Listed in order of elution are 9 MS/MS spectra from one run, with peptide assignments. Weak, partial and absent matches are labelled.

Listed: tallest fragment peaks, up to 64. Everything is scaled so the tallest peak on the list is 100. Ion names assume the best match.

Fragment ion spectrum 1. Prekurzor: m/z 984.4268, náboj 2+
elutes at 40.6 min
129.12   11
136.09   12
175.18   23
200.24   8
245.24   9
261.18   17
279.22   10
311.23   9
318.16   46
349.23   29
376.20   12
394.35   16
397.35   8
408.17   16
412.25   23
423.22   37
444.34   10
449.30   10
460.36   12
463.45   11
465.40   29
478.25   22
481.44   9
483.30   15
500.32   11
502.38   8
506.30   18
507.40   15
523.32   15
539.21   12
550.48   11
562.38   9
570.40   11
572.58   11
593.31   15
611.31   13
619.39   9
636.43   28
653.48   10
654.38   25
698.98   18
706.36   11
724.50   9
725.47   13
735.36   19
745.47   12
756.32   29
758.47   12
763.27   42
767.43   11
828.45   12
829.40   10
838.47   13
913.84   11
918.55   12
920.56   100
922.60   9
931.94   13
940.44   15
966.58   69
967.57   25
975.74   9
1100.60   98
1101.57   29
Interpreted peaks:
mz,ion
175.18,y1 +R
444.34,y4 +GVL
758.47,y7 +GEQ
502.38,y10 2+ +SSA
1100.60,y11 +P
318.16,b3 +SDD
506.30,b4 +M[Carbamidomethyl]
593.31,b5 +S
706.36,b6-H2O
763.27,b7-H2O
478.25,a4
975.74,parent-H2O 2+
1101.57,y11 M+1
Sequence: SDDM[Carbamidomethyl]SMGSPSSAGEQGVLR, outside chance, 30%; or SDDMSM[Carbamidomethyl]GSPSSAGEQGVLR, outside chance, 30%; or [Carbamidomethyl]-SDDMSMGSPSSAGEQGVLR, outside chance, 10%
Too few site-determining ions to place the modification firmly.

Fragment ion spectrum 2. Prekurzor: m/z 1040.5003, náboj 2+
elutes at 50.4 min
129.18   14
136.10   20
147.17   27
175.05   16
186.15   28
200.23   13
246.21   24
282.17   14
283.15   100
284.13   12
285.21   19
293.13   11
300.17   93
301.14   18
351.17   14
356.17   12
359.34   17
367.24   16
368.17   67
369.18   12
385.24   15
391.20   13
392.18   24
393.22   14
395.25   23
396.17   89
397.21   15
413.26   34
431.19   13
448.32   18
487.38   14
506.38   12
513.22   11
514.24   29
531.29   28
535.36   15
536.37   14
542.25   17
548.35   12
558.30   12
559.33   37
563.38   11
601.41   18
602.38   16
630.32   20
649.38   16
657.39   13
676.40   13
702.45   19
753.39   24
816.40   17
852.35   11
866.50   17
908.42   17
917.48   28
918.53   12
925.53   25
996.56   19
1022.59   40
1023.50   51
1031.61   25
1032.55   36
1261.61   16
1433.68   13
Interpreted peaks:
mz,ion
147.17,y1 +K
246.21,y2 +V
359.34,y3 +L
487.38,y4 +Q
601.41,y5 +N
702.45,y6 +T
816.40,y7 +N
917.48,y8 +T
1032.55,y9 +N[Deamidated]
1261.61,y11 +TQ
1433.68,y13 +GD
186.15,b2 +QG
300.17,b3 +N
413.26,b4 +L
129.18,y1-H2O
282.17,b3-H2O
283.15,b3-NH3
395.25,b4-H2O
396.17,b4-NH3
558.30,b5-H2O
559.33,b5-NH3
630.32,b6-NH3
385.24,a4
548.35,a5
676.40,a7
1031.61,parent-H2O 2+
136.10,immonium Y
397.21,b4-NH3 M+1
918.53,y8 M+1
Sequence: QGNLYAGDTQN[Deamidated]TNTNQLVK, favoured, 65%; or QGNLYAGDTQ[Deamidated]NTNTNQLVK, outside chance, 20%; or QGNLYAGDTQNTN[Deamidated]TNQLVK, outside chance, 10%
Too few site-determining ions to place the modification firmly.

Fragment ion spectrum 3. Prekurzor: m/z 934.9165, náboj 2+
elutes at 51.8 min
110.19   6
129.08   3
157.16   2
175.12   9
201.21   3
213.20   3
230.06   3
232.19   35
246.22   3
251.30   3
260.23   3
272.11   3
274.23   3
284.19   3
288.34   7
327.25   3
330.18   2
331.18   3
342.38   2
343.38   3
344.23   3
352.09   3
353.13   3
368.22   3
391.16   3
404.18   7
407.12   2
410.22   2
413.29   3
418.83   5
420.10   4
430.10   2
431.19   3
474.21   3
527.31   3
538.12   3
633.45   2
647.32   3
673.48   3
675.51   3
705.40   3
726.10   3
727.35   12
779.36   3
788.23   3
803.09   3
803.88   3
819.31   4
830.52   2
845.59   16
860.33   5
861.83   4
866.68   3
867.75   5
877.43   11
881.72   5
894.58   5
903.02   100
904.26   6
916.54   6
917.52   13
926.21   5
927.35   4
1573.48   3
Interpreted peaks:
mz,ion
175.12,y1 +R
232.19,y2 +G
404.18,y4 +GD
727.35,y7 +PPE
877.43,y15 2+
391.16,b3 +DM[Oxidation]Q
538.12,b4 +F
157.16,y1-H2O
330.18,y3-NH3
Sequence: DM[Oxidation]QFATFQ[Deamidated]RPPEGDGR, probable, 85%

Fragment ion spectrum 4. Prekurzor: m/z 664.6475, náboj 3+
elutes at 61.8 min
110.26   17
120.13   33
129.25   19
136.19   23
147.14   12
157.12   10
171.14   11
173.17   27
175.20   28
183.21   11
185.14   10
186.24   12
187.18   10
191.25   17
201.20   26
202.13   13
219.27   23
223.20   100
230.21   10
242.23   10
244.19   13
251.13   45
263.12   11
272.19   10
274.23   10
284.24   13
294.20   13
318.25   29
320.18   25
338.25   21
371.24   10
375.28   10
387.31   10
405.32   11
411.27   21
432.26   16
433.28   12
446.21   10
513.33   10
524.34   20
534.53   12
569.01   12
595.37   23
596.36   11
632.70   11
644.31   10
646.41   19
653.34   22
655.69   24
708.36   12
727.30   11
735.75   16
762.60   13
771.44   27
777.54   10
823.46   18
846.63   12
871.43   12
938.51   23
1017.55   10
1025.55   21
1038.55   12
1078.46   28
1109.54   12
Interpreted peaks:
mz,ion
175.20,y1 +R
274.23,y2 +V
411.27,y3 +H
524.34,y4 +L
653.34,y5 +E
823.46,y7 +GI
938.51,y8 +N[Deamidated]
1025.55,y9 +S
513.33,y9 2+
771.44,y14 2+
871.43,y16 2+ +SI
251.13,b2 +SY
338.25,b3 +S
157.12,y1-H2O
320.18,b3-H2O
223.20,a2
136.19,immonium Y
Sequence: SYSIANSDESN[Deamidated]GIELHVR, secure, 98%

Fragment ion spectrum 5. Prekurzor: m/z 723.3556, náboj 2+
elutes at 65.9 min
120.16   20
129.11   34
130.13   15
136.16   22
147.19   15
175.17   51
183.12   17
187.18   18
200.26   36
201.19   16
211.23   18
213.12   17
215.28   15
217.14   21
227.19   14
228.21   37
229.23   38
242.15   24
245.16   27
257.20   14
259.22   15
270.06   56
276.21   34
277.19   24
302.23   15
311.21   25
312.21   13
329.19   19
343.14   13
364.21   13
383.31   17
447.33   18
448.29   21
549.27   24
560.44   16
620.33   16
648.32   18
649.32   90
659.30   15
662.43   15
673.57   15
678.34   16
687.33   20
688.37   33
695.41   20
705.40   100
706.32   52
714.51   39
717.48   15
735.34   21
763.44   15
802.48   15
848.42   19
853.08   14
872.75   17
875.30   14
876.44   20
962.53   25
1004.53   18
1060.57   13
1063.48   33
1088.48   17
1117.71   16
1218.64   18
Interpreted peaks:
mz,ion
175.17,y1 +R
276.21,y2 +T
549.27,y4 +C[Carbamidomethyl]I
620.33,y5 +A
735.34,y6 +D
848.42,y7 +L
962.53,y8 +N
1063.48,y9 +T
270.06,b2 +[Delta:H(2)C(2)]-EN
383.31,b3 +I
242.15,a2
714.51,parent-H2O 2+
Sequence: [Delta:H(2)C(2)]-ENITNLDAC[Carbamidomethyl]ITR, probable, 90%

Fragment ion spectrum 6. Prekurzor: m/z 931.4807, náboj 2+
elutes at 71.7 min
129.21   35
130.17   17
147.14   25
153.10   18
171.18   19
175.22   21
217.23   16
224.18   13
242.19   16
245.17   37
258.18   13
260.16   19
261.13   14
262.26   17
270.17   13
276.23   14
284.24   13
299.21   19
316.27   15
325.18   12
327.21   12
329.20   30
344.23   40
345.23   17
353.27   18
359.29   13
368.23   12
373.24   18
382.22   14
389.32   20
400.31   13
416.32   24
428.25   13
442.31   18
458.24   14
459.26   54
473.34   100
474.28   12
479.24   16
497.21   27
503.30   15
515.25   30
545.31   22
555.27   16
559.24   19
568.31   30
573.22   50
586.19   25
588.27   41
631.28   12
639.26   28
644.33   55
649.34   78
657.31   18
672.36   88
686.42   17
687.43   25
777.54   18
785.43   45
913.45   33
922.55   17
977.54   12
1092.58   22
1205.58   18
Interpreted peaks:
mz,ion
147.14,y1 +K
276.23,y2 +E
389.32,y3 +L
649.34,y5 +PY
777.54,y6 +K
977.54,y8 +SL
1092.58,y9 +D
1205.58,y10 +I
171.18,b2 +[Acetyl]-AG
242.19,b3 +A
299.21,b4 +G
400.31,b5 +T
515.25,b6 +D
586.19,b7 +A
657.31,b8 +A
258.18,y2-H2O
153.10,b2-H2O
224.18,b3-H2O
382.22,b5-H2O
497.21,b6-H2O
568.31,b7-H2O
639.26,b8-H2O
922.55,parent-H2O 2+
Sequence: [Acetyl]-AGAGTDAAIDSLKPYLEK, probable, 85%

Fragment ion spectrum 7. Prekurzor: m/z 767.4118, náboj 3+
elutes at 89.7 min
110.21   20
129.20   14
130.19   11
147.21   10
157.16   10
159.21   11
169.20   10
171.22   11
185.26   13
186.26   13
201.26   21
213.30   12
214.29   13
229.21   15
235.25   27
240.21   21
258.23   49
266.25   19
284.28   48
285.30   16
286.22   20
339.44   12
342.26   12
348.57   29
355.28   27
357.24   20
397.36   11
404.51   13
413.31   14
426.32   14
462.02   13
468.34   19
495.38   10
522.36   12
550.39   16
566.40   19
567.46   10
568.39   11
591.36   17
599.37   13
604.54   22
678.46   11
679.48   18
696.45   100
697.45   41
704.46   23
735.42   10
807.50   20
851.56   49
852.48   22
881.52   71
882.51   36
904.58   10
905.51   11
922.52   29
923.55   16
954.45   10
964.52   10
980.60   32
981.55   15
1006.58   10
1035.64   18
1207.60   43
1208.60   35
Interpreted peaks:
mz,ion
147.21,y1 +K
284.28,y2 +H
355.28,y3 +A
468.34,y4 +L
599.37,y5 +M
696.45,y6 +P
881.52,y8 +GQ
980.60,y9 +V
258.23,b2 +[Acetyl]-TN
357.24,b3 +V
591.36,b5 +PH
704.46,b6 +I
922.52,b8 +FA
462.02,b8 2+
1035.64,b9 +I
1207.60,b11 +GD
604.54,b11 2+
129.20,y1-H2O
266.25,y2-H2O
678.46,y6-H2O
807.50,y7-NH3
240.21,b2-H2O
904.58,b8-H2O
905.51,b8-NH3
426.32,b7 2+ or a4
851.56,b16 2+ or b7
110.21,immonium H
697.45,y6 M+1
882.51,y8 M+1
923.55,b8 M+1
981.55,y9 M+1
1208.60,b11 M+1
Sequence: [Acetyl]-TNVPHIFAIGDIVGQPMLAHK, probable, 85%

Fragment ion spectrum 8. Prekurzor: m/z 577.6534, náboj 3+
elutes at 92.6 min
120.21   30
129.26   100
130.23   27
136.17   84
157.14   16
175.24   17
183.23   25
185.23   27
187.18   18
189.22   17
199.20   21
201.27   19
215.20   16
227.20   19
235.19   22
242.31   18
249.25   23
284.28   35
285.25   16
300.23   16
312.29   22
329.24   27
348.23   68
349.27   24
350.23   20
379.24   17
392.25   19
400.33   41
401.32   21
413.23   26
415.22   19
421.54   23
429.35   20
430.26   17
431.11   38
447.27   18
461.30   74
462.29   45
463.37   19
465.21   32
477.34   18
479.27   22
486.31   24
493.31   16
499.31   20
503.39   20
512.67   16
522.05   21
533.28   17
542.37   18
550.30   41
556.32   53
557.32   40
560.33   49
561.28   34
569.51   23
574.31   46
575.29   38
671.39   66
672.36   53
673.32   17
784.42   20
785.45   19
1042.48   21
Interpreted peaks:
mz,ion
175.24,y1 +R
329.24,y3 +PG
400.33,y4 +A
499.31,y5 +V
556.32,y6 +G
185.23,b2 +[Delta:H(2)C(2)]-TG
348.23,b3 +Y
461.30,b4 +L
574.31,b5 +I
157.14,a2 or y1-H2O
465.21,b8-H2O 2+ or y9-H2O 2+
522.05,b9-H2O 2+ or y10-H2O 2+
671.39,y7 or b6
784.42,y8 or b7
136.17,immonium Y
Sequence: [Delta:H(2)C(2)]-TGYLIPIYLDGVAPGR, probable, 90%

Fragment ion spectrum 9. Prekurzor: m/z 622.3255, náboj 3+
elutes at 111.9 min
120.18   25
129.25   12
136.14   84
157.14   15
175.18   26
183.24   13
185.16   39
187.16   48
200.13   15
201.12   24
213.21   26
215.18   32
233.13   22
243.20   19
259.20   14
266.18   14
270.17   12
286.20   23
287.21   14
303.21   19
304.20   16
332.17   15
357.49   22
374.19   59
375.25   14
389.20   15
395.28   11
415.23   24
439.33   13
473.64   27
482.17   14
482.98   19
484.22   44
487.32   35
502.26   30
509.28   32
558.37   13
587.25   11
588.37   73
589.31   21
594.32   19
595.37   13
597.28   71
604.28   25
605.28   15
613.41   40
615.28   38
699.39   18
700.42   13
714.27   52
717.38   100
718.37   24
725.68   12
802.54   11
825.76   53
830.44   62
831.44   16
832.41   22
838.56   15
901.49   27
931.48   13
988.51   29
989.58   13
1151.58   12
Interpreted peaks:
mz,ion
175.18,y1 +R
303.21,y2 +Q
374.19,y3 +A
487.32,y4 +L
588.37,y5 +T
717.38,y6 +E
830.44,y7 +L
901.49,y8 +A
988.51,y9 +S
1151.58,y10 +Y
825.76,y15 2+
215.18,b2 +[Delta:H(2)C(2)]-ST
415.23,b4 +AE
502.26,b5 +S
615.28,b6 +I
714.27,b7 +V
439.33,b8 2+ +Y
482.98,b9 2+ +S
157.14,y1-H2O
699.39,y6-H2O
484.22,b5-H2O
597.28,b6-H2O
509.28,b10-H2O 2+
187.16,a2
587.25,a6
136.14,immonium Y
375.25,y3 M+1
589.31,y5 M+1
718.37,y6 M+1
831.44,y7 M+1
989.58,y9 M+1
Sequence: [Delta:H(2)C(2)]-STAESIVYSALETLAQR, favoured, 80%

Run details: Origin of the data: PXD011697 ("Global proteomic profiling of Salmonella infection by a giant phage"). The specimen is from Salmonella phage SPN3US. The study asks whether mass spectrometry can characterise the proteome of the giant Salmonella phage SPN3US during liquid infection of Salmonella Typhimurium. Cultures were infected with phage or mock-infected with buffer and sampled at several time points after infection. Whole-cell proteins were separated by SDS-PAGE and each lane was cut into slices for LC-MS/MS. Recorded for this sample: material: cells; medium: M9CA medium with glucose. Digestion protease: trypsin. Acquisition instrument: Orbitrap Fusion Lumos. MS2 resolution: low (0.5 m/z tolerance).